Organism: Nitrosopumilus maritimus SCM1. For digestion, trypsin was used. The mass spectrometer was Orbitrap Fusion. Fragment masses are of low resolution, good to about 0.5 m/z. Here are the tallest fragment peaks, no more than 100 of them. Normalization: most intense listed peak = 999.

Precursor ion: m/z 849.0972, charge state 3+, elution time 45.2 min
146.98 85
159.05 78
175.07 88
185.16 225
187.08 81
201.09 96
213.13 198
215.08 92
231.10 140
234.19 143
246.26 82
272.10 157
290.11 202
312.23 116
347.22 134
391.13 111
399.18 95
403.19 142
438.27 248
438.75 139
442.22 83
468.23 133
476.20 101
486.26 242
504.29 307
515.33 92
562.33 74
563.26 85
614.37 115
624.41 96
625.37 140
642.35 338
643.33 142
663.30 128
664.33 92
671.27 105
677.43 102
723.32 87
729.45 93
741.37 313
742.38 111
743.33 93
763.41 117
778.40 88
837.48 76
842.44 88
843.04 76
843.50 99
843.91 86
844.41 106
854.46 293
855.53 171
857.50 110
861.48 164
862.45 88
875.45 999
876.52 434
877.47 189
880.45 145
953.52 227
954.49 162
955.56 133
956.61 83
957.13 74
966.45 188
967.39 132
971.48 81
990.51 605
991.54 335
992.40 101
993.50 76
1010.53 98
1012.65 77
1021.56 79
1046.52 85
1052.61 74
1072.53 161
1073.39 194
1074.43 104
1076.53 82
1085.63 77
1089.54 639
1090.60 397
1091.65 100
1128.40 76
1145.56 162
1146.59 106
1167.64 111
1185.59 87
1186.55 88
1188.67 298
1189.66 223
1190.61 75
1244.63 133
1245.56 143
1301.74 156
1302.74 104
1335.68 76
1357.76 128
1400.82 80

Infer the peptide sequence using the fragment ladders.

The 3+ precursor at m/z 849.0972 corresponds to a neutral mass of 2544.270 Da.

y ions: C-terminus first, starting mass water plus a proton (19.018):
y2 234.19: +215.17 = perhaps K/Q + S, or N + T (order unknown)
y3 347.22: +113.03 = L/I
y5 563.26: +216.04 = perhaps D + T, or E + S (order unknown)
y6 677.43: +114.17 = N
y7 778.40: +100.97 = T
y8 875.45: +97.05 = P
y9 990.51: +115.06 = D
y10 1089.54: +99.03 = V
y11 1188.67: +99.13 = V
y12 1301.74: +113.07 = L/I
y13 1400.82: +99.08 = V
Interval from the last y ion to the full peptide (MH+): 1144.46 = an unassigned stretch

Start at 1.007 (a proton) and follow the b series from the N-terminus:
b2 175.07: +174.06 = a mass that would fit S + S
b3 290.11: +115.04 = D
b4 403.19: +113.08 = L/I
b5 504.29: +101.10 = T
b(n) 1046.52: +542.23 = an unassigned stretch
b(n) 1145.56: +99.04 = V
b(n) 1244.63: +99.07 = V
b(n) 1357.76: +113.13 = L/I

Partial sequence: (174.06 Da)DLT(542.23 Da)VVLVVDPTN(216.04 Da)L(215.17 Da). L is written for L/I.

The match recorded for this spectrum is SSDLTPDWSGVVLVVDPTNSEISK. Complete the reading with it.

Gap 174.06 -> SS (174.064)
Gap 542.23 -> PDWSG (542.213)
Gap 216.04 -> SE (216.075)
Gap 215.17 -> SK (215.127)
Peptide mass: 2544.260 Da (calculated).

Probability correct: 99%
Ions assigned: 875.45: y8, 1089.54: y10, 990.51: y9, 876.52: y8+i, 1090.60: y10+i, 642.35: y12-H2O^2, 991.54: y9+i, 504.29: b5, 1188.67: y11, 438.27: y8^2, 486.26: b5-H2O, 1189.66: y11+i, 290.11: b3, 1145.56: b11, 1072.53: y10-NH3 or y20^2, 272.10: b3-H2O, 1301.74: y12, 234.19: y2, 403.19: b4, 347.22: y3, 1244.63: b12, 1357.76: b13, 857.50: y8-H2O, 1146.59: b11+i, 1302.74: y12+i, 677.43: y6, 476.20: y4 or a5, 175.07: b2, 778.40: y7, 1046.52: b10, 563.26: y5, 971.48: b9-H2O, 1400.82: y13, 1021.56: y19^2, 159.05: imm. W, 1012.65: y19-H2O^2, 843.04: precursor-H2O^3